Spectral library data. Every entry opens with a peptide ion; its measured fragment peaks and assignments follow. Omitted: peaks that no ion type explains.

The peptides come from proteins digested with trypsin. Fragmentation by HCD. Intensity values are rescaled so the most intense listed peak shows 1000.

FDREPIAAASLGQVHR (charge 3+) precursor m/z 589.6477
110.072|237[H immonium] 112.087|118[R-NH3 immonium] 120.081|1000[F immonium] 158.093|148[y1-NH3] 175.120|757[y1] 312.180|112[y2] 323.154|142[b5++] 411.247|121[y3]
450.732|104[b8++] 539.310|103[y4] 548.249|120[b4] 596.329|950[y5] 645.300|121[b5] 709.413|290[y6] 758.385|209[b6] 796.447|532[y7]
829.423|379[b7] 867.481|294[y8] 872.465|115[a8] 900.462|309[b8] 938.524|153[y9] 971.497|108[b9] 1009.562|103[y10] 1040.522|152[b10-H2O]
1058.531|153[b10]
Confidence in the match: near certain, 99%